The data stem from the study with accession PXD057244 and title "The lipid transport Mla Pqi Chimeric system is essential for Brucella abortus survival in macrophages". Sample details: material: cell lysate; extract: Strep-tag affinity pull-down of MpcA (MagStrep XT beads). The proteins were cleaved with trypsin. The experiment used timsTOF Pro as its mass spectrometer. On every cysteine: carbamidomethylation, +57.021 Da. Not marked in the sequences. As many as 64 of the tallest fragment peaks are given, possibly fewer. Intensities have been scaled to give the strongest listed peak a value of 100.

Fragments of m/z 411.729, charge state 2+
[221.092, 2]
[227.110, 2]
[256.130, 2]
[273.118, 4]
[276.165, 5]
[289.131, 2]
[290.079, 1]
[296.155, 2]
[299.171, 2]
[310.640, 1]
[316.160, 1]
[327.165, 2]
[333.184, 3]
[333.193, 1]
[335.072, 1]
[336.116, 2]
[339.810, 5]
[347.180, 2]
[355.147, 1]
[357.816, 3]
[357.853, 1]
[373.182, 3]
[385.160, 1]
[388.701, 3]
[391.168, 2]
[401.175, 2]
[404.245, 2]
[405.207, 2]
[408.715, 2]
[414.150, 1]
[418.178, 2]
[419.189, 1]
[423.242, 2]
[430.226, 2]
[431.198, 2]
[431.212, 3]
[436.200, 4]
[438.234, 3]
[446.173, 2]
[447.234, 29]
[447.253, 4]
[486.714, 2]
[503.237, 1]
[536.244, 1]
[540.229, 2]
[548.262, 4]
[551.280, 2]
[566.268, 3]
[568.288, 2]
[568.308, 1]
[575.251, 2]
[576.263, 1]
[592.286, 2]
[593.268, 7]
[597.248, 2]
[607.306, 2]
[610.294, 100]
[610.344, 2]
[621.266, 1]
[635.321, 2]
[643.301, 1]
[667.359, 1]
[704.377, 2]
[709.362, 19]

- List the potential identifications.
  LVYGGGTR [very high, 99%]

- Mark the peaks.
  276.17 → y2 +TR
333.18 → y3 +G
447.23 → y5 +GG
610.29 → y6 +Y
709.36 → y7 +V
316.16 → y3-NH3
373.18 → y4-NH3
592.29 → y6-H2O
593.27 → y6-NH3
221.09 → YG internal
273.12 → GGGT internal

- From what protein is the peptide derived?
  Cytokinin riboside 5'-monophosphate phosphoribohydrolase (BruAb1_0461, Q57ES8), residues 39 to 46.

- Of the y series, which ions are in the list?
  y2, y3, y5, y6 and y7.

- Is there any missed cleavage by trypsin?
  No missed cleavages.